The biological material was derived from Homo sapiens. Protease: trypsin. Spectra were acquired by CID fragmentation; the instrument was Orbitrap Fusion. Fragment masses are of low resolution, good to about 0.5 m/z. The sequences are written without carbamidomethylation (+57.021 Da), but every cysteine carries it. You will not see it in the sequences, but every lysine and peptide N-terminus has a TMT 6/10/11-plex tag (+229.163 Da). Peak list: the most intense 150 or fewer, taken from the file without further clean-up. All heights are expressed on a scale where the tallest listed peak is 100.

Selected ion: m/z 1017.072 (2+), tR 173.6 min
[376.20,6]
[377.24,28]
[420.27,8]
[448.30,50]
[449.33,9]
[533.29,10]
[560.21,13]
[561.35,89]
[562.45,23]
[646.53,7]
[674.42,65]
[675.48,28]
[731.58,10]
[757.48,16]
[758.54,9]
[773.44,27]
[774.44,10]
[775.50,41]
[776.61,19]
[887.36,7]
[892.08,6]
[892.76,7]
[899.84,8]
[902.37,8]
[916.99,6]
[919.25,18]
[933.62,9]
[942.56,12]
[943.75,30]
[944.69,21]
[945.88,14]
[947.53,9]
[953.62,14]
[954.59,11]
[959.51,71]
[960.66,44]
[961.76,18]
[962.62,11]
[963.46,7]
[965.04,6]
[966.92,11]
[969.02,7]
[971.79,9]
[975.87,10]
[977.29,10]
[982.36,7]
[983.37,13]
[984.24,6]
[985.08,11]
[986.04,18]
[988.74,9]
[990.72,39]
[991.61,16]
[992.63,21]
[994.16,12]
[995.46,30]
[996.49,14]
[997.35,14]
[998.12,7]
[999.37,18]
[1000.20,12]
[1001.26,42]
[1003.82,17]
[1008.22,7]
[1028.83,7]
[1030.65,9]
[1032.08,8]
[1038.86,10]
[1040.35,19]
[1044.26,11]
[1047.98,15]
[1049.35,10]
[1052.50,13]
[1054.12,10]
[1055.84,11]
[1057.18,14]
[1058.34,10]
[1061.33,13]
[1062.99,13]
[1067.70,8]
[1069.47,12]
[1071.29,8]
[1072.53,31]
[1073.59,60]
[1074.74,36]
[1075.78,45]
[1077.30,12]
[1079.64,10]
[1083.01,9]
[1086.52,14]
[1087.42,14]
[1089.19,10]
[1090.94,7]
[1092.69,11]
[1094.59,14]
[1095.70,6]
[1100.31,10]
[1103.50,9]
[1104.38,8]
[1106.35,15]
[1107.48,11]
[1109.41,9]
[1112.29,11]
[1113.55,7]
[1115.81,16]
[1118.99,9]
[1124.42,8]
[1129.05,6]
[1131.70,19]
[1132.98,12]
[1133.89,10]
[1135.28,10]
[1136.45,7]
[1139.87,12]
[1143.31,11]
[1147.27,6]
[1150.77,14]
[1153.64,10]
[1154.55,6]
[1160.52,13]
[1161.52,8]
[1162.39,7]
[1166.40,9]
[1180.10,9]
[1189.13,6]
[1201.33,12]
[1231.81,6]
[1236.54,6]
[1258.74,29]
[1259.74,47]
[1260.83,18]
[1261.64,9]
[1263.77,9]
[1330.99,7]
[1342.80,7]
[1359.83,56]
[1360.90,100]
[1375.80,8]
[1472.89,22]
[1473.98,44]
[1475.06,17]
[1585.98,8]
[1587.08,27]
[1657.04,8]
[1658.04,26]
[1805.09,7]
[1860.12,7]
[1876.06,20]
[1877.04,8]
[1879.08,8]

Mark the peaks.
b3: 561.35
y9: 959.51
b4: 674.42
y12: 1359.83
b2: 448.30
b11: 1473.98
y9 isotope: 960.66
b5: 775.50
y10: 1072.53
y11: 1258.74
b1: 377.24
b4 isotope: 675.48
y7: 773.44
b3 isotope: 562.45
y13: 1472.89
b5 isotope: 776.61
b8: 1131.70
b11 isotope: 1475.06
b5-H2O: 757.48
y5: 560.21
y7 isotope: 774.44
a3: 533.29
b2 isotope: 449.33
b5-H2O isotope: 758.54
a6: 933.62
y14: 1585.98
y8: 902.37
y15: 1657.04
a2: 420.27
b8-H2O: 1113.55
y12-NH3: 1342.80
p-H2O^2: 1008.22
a4: 646.53

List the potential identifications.
1. FALITWIGENVSGLQR (confident)

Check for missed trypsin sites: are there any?
None.

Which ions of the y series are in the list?
y5, y7, y8, y9, y10, y11, y12, y13, y14 and y15.

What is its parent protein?
Coactosin-like protein (COTL1, Q14019), residues 76 to 91.